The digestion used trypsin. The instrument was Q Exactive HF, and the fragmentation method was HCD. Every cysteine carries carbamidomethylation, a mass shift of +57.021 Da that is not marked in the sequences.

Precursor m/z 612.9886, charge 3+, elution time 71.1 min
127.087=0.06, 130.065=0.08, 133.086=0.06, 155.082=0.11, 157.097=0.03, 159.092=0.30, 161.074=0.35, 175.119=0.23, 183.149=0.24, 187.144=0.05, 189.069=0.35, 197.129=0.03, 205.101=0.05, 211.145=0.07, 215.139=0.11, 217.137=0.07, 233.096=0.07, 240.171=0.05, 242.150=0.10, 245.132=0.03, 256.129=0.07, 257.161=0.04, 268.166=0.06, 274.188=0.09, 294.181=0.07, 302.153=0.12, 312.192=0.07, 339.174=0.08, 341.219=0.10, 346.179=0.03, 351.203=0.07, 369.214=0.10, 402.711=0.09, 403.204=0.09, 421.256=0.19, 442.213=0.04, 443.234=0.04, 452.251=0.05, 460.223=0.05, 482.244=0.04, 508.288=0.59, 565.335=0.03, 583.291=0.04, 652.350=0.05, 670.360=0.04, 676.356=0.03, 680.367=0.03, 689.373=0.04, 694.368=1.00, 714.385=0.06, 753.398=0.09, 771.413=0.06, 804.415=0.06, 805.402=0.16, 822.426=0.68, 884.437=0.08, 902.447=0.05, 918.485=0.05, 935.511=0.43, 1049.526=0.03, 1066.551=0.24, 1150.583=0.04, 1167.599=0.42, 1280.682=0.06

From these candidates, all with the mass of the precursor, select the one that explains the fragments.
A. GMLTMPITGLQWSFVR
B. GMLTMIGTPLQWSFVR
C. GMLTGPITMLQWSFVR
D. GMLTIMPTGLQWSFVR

C, sequence GMLTGPITMLQWSFVR.

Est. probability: 0.99
Marked peaks:
m/z 175.12: y1
m/z 274.19: y2
m/z 421.26: y3
m/z 508.29: y4
m/z 694.37: y5
m/z 822.43: y6
m/z 935.51: y7
m/z 1066.55: y8
m/z 1167.60: y9
m/z 1280.68: y10
m/z 689.37: y11^2+
m/z 189.07: b2
m/z 302.15: b3
m/z 403.20: b4
m/z 460.22: b5
m/z 670.36: b7
m/z 771.41: b8
m/z 902.45: b9
m/z 257.16: y2-NH3
m/z 676.36: y5-H2O
m/z 339.17: y5-NH3^2+
m/z 804.42: y6-H2O
m/z 805.40: y6-NH3
m/z 402.71: y6-H2O^2+
m/z 918.49: y7-NH3
m/z 1049.53: y8-NH3
m/z 1150.58: y9-NH3
m/z 680.37: y11-H2O^2+
m/z 442.21: b5-H2O
m/z 652.35: b7-H2O
m/z 753.40: b8-H2O
m/z 884.44: b9-H2O
m/z 161.07: a2
m/z 127.09: internal GP-CO
m/z 155.08: internal GP
m/z 183.15: internal PI-CO
m/z 187.14: internal LT-CO
m/z 197.13: internal LT-H2O
m/z 205.10: internal TM-CO
m/z 211.15: internal PI
m/z 215.14: internal LT
m/z 217.14: internal ML-CO
m/z 233.10: internal TM
m/z 242.15: internal LQ
m/z 245.13: internal ML
m/z 256.13: internal TGP
m/z 268.17: internal GPI
m/z 294.18: internal PIT-H2O
m/z 312.19: internal PIT
m/z 346.18: internal MLT
m/z 369.21: internal LTGP
m/z 443.23: internal PITM
m/z 159.09: imm(W)